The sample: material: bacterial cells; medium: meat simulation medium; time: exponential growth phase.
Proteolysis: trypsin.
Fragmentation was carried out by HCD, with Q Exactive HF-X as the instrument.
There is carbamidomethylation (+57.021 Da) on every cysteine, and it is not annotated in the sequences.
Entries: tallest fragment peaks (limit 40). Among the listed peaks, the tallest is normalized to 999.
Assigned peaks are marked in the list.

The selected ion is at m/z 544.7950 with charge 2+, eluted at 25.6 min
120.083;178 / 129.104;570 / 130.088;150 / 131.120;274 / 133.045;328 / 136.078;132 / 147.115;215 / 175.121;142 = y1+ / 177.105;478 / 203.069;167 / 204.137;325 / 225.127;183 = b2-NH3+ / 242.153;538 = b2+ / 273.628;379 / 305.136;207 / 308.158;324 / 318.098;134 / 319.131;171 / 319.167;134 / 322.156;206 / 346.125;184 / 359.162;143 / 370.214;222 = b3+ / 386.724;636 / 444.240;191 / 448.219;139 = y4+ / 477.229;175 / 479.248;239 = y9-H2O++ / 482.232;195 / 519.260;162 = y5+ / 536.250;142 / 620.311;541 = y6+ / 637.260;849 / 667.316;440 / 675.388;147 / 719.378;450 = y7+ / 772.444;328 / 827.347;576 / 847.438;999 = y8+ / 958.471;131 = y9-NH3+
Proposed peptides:
1) IQQVTASGER	99%
Calculated monoisotopic mass: 1087.5622 Da; Bonds covered: 6 of 9; Protein: Lipid II isoglutaminyl synthase (glutamine-hydrolyzing) subunit MurT (murT, A0A5F0MXP9); Organism: Carnobacterium divergens; Neutral mass: 1087.575 Da; Termini: one end was not made by the enzyme; Order not fixed by the main ion series: I1-Q2, S7-E9